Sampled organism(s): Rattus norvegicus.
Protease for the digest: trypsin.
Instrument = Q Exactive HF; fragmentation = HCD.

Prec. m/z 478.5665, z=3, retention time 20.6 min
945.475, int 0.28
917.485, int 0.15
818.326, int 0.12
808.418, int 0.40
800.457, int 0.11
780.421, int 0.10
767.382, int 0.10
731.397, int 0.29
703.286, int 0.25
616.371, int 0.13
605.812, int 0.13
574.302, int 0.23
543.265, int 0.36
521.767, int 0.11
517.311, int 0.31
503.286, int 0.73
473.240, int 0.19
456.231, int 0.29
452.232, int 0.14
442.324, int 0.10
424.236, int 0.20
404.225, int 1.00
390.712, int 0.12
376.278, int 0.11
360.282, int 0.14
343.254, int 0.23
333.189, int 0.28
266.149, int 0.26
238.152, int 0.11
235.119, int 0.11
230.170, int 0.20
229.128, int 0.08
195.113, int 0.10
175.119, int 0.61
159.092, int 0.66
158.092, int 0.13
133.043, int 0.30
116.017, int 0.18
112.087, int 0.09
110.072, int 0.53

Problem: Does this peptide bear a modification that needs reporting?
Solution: Yes. Modification entry: a TMT 6/10/11-plex tag on the N-terminus, carbamidomethylation on C2 and carbamidomethylation on C5.

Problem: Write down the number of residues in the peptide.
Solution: A total of 10 residues.

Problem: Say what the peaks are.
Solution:
ion	m/z
y1	175.119
y4	456.231
y5	543.265
y7	818.326
b1	343.254
b2	503.286
b3	616.371
b4	731.397
y1-NH3	158.092
Imm-H	110.072
Imm-R-NH3	112.087
Imm-C(cam)	133.043
tag ion	230.170

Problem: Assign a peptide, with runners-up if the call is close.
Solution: [TMT6plex]-LC[Carbamidomethyl]IDC[Carbamidomethyl]SGSHR
Confidence: 0.99
Other candidates: -

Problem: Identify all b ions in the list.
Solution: b1, b2, b3 and b4.

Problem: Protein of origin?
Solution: ADP-ribosylation factor GTPase-activating protein 3 (Arfgap3, Q4KLN7), residues 44 to 53; number of other genes with the same peptide: 1.

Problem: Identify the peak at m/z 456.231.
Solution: The peak at m/z 456.231 is y4: the last 4 residues (GSHR), charge 1+.

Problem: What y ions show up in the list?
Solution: y1, y4, y5 and y7.